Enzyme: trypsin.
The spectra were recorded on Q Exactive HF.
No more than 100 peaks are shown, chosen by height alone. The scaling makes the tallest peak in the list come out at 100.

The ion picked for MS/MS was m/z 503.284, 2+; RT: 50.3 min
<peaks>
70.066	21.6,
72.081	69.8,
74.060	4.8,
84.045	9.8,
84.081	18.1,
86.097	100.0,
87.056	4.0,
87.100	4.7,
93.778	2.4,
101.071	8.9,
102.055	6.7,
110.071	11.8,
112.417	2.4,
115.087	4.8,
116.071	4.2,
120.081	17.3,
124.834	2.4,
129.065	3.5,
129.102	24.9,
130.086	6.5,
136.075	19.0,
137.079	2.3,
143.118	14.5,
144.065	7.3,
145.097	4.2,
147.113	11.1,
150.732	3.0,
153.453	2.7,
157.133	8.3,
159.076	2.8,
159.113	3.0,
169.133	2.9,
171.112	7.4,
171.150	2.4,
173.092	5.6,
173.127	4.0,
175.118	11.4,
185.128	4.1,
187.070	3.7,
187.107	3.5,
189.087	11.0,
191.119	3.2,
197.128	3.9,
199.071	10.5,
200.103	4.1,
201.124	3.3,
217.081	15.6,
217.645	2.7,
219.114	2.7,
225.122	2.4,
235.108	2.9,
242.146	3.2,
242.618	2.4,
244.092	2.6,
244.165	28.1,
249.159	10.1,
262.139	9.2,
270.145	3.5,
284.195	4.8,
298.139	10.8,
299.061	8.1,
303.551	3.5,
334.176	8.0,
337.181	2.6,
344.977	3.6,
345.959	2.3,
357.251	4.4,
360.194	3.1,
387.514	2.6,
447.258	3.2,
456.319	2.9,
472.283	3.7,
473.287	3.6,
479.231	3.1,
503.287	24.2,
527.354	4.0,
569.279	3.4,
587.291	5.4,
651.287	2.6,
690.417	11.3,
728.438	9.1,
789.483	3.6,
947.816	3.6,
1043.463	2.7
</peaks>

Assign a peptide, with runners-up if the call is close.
{"DTVYAVIPK": "99%"}

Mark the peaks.
70.066 immonium P | 72.081 immonium V | 74.060 immonium T | 84.081 immonium K-NH3 | 86.097 immonium L/I | 87.100 immonium L/I 13C | 129.102 y1-H2O+ | 130.086 y1-NH3+ | 136.075 immonium Y | 137.079 immonium Y 13C | 143.118 internal AV-CO | 147.113 y1+ | 171.112 internal AV | 173.127 internal TV-CO | 189.087 a2+ | 199.071 b2-H2O+ | 201.124 internal TV | 217.081 b2+ | 235.108 internal YA | 244.165 y2+ | 284.195 internal AVI | 298.139 b3-H2O+ | 334.176 internal VYA | 357.251 y3+ | 447.258 internal YAVI | 456.319 y4+ | 503.287 parent++ | 527.354 y5+ | 690.417 y6+ | 789.483 y7+

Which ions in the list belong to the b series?
b2.

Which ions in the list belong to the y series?
y1, y2, y3, y4, y5, y6 and y7.

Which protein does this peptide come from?
ATP synthase mitochondrial F1 complex assembly factor 1 (ATPAF1, A0A3Q1MNZ0), residues 191 to 199.

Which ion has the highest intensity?
m/z 86.097: immonium L/I, the immonium ion of leucine or isoleucine.